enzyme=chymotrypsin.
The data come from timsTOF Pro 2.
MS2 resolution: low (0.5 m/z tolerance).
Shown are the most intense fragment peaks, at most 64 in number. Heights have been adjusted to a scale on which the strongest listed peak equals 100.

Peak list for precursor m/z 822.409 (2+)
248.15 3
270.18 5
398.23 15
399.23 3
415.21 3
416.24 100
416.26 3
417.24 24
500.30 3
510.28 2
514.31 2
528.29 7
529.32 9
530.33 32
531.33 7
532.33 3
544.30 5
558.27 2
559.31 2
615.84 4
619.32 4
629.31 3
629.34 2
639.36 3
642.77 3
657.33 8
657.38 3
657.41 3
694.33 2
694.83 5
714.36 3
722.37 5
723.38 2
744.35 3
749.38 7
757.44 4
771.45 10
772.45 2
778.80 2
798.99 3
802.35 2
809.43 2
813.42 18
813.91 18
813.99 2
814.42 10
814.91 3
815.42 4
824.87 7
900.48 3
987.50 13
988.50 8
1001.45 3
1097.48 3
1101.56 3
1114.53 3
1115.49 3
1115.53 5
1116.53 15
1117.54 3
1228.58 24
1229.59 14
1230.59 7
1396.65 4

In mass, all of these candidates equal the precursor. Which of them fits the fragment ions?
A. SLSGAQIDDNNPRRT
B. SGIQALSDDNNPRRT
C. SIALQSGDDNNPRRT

(A)

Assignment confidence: 99%
Explained peaks: 529.32 -> y4; 757.44 -> y6; 987.50 -> y8; 1228.58 -> y10; 722.37 -> y13(2+); 416.24 -> b5; 544.30 -> b6; 657.33 -> b7; 772.45 -> b8; 1001.45 -> b10; 1115.53 -> b11; 415.21 -> y3-NH3; 270.18 -> b3-H2O; 398.23 -> b5-H2O; 639.36 -> b7-H2O; 1097.48 -> b11-H2O; 629.34 -> a7; 813.42 -> p-H2O(2+); 988.50 -> y8 13C; 1229.59 -> y10 13C